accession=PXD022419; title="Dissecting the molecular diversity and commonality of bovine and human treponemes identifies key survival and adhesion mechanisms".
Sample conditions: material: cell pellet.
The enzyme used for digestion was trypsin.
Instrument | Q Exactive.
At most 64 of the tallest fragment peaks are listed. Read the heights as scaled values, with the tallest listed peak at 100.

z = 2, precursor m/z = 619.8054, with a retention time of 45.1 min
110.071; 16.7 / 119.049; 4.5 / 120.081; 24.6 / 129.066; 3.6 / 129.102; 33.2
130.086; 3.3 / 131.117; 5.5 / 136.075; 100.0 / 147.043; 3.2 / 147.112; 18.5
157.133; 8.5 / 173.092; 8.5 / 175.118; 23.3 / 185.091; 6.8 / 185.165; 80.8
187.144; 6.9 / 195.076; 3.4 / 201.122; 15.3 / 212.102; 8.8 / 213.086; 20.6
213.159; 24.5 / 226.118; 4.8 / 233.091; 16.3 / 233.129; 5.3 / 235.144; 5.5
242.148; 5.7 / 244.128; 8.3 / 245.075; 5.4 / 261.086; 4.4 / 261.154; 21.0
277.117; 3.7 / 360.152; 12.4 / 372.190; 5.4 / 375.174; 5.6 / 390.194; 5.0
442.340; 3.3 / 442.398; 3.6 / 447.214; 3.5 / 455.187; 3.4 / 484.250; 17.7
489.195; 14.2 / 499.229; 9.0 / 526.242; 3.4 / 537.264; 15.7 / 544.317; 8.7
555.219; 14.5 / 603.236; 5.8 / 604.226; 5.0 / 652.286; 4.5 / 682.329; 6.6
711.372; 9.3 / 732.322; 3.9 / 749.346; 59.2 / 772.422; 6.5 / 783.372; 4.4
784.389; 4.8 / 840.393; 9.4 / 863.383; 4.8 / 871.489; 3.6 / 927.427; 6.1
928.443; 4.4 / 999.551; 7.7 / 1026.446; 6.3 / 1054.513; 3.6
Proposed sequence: LVYNPDFENK
Assignment confidence: 99%
Runners-up: none found
Explained intensity: 64% | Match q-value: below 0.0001 | Precursor neutral mass: 1237.596 Da
Peak assignments: 120.081 is Imm-F | 129.102 is y1-H2O | 130.086 is y1-NH3 | 136.075 is Imm-Y | 147.112 is y1 | 185.091 is int(PD-CO) | 185.165 is a2 | 212.102 is int(NP) | 213.086 is int(PD) | 213.159 is b2 | 244.128 is y2-NH3 | 261.154 is y2 | 277.117 is int(FE) | 360.152 is int(PDF) | 372.190 is y3-H2O | 375.174 is y6++ | 390.194 is y3 | 489.195 is int(PDFE) | 537.264 is y4 | 603.236 is int(PDFEN) | 652.286 is y5 | 732.322 is y6-NH3 | 749.346 is y6 | 863.383 is y7 | 1026.446 is y8